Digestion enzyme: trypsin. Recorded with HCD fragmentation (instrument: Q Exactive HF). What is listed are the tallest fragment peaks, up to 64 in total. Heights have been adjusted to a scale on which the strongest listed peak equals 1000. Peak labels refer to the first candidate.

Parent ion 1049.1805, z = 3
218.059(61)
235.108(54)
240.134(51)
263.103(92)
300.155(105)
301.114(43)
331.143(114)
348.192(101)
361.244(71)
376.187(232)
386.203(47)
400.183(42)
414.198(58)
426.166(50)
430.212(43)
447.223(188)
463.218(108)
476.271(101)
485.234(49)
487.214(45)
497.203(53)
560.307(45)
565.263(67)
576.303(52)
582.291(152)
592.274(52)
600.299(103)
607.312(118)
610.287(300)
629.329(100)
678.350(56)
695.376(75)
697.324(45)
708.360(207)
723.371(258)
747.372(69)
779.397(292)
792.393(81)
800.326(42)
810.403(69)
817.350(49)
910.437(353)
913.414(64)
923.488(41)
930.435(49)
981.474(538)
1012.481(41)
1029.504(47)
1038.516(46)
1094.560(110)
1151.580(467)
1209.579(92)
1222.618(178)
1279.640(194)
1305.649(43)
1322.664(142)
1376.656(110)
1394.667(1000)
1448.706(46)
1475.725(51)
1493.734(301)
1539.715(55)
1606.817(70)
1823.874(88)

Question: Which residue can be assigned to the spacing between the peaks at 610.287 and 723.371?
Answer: It works out to 113.084, which fits leucine or isoleucine (L/I) (residue mass 113.084).

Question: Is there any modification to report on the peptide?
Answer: Yes, carbamidomethylation on C14 and deamidation on N17.

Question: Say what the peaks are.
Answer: 361.244 y3 +TIK | 476.271 y4 +D | 607.312 y5 +M | 708.360 y6 +T | 779.397 y7 +A | 910.437 y8 +M | 981.474 y9 +A | 1094.560 y10 +L | 1151.580 y11 +G | 1222.618 y12 +A | 1279.640 y13 +G | 1394.667 y14 +N(deam) | 1493.734 y15 +V | 747.372 y15^2+ | 1606.817 y16 +L | 1823.874 y18 +GC(cam) | 263.103 b2 +FD | 376.187 b3 +L | 447.223 b4 +A | 610.287 b5 +Y | 723.371 b6 +I | 810.403 b7 +S | 923.488 b8 +L | 1038.516 b9 +D | 1209.579 b11 +GN | 1322.664 b12 +I | 1539.715 b14 +GC(cam) | 1376.656 y14-H2O | 1475.725 y15-H2O | 592.274 b5-H2O | 792.393 b7-H2O | 235.108 a2 | 348.192 a3 | 582.291 a5 | 695.376 a6 | 218.059 internal GC(cam) | 300.155 internal DLA | 301.114 internal N(deam)GAG | 331.143 internal IGC(cam) | 400.183 internal LDGN | 430.212 internal GC(cam)LV | 463.218 internal DLAY

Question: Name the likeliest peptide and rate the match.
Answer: FDLAYISLDGNIGC(cam)LVN(deam)GAGLAMATMDTIK
Confidence in the match: 99%